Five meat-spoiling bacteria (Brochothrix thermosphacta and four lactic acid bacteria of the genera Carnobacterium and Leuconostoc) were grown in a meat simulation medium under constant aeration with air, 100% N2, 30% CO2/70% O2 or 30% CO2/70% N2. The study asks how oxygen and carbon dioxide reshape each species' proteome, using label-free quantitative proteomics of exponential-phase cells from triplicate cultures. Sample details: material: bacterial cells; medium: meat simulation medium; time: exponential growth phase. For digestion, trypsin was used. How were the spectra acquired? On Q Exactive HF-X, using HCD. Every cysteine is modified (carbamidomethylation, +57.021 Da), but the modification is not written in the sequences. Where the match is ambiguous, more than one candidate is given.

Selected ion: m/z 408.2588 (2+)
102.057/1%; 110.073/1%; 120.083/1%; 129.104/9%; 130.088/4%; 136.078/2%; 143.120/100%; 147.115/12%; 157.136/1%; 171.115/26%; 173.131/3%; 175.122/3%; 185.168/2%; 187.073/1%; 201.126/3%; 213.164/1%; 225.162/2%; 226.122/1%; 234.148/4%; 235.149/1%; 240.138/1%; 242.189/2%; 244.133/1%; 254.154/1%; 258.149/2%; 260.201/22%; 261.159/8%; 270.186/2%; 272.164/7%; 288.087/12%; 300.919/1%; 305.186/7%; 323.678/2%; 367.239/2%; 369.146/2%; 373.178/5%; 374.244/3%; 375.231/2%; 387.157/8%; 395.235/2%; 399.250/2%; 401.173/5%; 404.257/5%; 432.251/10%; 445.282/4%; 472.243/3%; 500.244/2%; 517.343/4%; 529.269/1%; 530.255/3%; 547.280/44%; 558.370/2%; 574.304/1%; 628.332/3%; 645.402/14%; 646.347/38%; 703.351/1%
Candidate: AVSLAINK
Assignment confidence: secure
Calculated mass: 814.4913 Da | Share of listed intensity explained: 49% | Bonds covered: 6 of 7 | Measured neutral mass: 814.503 Da | Residues the ladder does not order: A1-V2
Annotated peaks:
m/z 143.120: a2
m/z 171.115: b2
m/z 645.402: y6
m/z 147.115: y1
m/z 129.104: y1-H2O
m/z 261.159: y2
m/z 272.164: int. SLA
m/z 445.282: y4
m/z 130.088: y1-NH3
m/z 374.244: y3
m/z 201.126: int. SL
m/z 173.131: int. SL-CO
m/z 399.250: p-H2O(2+)
m/z 258.149: b3
m/z 558.370: y5
m/z 244.133: y2-NH3
m/z 254.154: int. SLA-H2O
m/z 240.138: b3-H2O